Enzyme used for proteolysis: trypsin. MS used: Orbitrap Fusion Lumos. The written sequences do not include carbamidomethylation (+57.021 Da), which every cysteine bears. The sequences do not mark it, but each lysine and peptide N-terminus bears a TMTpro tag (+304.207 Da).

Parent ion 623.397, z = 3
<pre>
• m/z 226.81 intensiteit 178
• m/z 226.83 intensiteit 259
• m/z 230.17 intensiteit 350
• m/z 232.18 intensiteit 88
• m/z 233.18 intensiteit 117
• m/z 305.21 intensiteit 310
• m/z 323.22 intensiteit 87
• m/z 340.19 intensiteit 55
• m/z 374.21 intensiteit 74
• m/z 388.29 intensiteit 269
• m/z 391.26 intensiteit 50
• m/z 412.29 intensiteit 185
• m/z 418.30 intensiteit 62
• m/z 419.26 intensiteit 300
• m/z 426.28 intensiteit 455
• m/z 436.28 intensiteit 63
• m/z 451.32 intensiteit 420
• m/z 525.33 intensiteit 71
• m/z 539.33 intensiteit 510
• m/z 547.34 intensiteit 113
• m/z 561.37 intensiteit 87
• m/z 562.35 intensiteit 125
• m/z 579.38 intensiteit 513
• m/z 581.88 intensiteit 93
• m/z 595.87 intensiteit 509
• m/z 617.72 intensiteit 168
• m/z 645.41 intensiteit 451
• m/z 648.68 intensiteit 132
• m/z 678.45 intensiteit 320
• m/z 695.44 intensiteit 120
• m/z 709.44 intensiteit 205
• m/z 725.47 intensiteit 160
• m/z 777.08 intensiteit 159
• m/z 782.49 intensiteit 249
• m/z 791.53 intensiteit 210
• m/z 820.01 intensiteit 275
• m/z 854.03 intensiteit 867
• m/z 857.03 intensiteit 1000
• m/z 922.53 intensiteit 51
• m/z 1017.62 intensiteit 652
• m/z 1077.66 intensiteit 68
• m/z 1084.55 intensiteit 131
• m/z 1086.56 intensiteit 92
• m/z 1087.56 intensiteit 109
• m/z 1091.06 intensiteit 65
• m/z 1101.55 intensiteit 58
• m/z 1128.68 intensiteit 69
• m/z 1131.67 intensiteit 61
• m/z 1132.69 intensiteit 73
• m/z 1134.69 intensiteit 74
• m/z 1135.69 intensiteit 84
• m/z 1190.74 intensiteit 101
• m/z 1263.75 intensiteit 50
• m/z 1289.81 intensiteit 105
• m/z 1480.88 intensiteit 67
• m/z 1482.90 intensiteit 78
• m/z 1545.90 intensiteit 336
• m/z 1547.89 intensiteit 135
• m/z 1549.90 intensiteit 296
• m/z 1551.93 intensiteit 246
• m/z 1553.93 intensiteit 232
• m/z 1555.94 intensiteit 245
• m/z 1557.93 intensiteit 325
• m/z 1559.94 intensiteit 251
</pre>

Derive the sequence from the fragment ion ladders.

The precursor sits at m/z 623.397 with charge 3+, so the neutral mass is 1867.169 Da.

The y series is read from the C-terminus and starts from water plus a proton (19.018):
y1 451.32: +432.30 = K(+304.21)
y2 579.38: +128.06 = Q
y3 678.45: +99.07 = V
y4 791.53: +113.08 = L/I
y6 1017.62: +226.09 = a gap, perhaps E + P
Step from the final y ion to the whole peptide (MH+): 850.56 = a gap, perhaps K(+304.21) + N, after taking off the terminal +304.21

The b ladder begins at 1.007 (a proton) and is read from the N-terminus:
b1 419.26: +418.25 = N with the terminal +304.21
b? 1077.66: +658.40 = a gap, left open
b? 1190.74: +113.08 = L/I
b? 1289.81: +99.07 = V
Interval from the last b ion to the full peptide (MH+ less H2O): 560.36 = a gap, perhaps K(+304.21) + Q

The complement of y 1017.62 lies 432.30 from b 419.26: K(+304.21)

That gives NK[226.09 Da]LVQK; these steps do not settle the rest. Each L may be isoleucine.

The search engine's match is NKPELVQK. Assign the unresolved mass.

- PE: calculated 226.095, observed 226.09
Its calculated mass is 1867.171 Da, and the precursor gives 1867.169.

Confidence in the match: 0.99
Peak annotations: 451.32 (y1) | 579.38 (y2) | 678.45 (y3) | 791.53 (y4) | 1017.62 (y6) | 725.47 (y7++) | 419.26 (b1) | 426.28 (b2++) | 1077.66 (b4) | 539.33 (b4++) | 1190.74 (b5) | 595.87 (b5++) | 1289.81 (b6) | 645.41 (b6++) | 709.44 (b7++) | 561.37 (y2-H2O) | 562.35 (y2-NH3) | 391.26 (a1) | 617.72 (precursor-NH3+++) | 340.19 (PEL internal) | 305.21 (cleaved tag)